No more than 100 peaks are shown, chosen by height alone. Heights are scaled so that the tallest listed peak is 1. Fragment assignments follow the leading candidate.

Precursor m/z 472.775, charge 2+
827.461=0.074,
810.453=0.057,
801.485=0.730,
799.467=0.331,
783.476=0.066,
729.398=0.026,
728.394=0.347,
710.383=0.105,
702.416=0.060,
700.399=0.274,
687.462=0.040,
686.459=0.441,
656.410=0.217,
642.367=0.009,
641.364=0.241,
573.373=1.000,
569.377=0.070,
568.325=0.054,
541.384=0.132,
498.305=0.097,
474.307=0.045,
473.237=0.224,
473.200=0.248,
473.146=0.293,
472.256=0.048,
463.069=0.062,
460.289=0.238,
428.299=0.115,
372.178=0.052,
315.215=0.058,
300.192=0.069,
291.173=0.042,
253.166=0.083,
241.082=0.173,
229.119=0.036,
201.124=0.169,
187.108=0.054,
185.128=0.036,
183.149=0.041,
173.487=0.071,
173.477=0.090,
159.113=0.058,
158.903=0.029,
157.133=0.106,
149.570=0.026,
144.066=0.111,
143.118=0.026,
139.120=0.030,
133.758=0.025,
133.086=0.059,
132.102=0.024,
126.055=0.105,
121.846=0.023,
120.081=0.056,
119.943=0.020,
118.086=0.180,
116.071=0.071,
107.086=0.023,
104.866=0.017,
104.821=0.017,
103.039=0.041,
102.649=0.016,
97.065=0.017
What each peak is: 118.09: y1 +V, 460.29: y4 +RSV, 573.37: y5 +L, 686.46: y6 +L, 801.49: y7 +D, 144.07: b1 +[Acetyl]-T, 372.18: b3 +DL, 641.36: b5 +LR, 728.39: b6 +S, 827.46: b7 +V, 783.48: y7-H2O, 241.08: b2-H2O, 710.38: b6-H2O, 116.07: a1, 700.40: a6, 799.47: a7, 159.11: internal SV-CO, 187.11: internal SV, 201.12: internal DL-CO, 229.12: internal DL, 498.31: internal DLLR, 642.37: b5 isotope, 687.46: y6 isotope, 729.40: b6 isotope
Suggested sequence: [Acetyl]-TDLLRSVV
Probability: 99%
PTMs: acetylation on the N-terminus
Calculated mass: 943.5338 Da
Explained intensity: 64%
Bond coverage: 7 of 7
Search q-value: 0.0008
Protein match: Filaggrin-2 (FLG2, Q5D862)
Protein positions: 2-9

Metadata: Organism: Homo sapiens. No protease was added before measurement. The instrument was Orbitrap Fusion.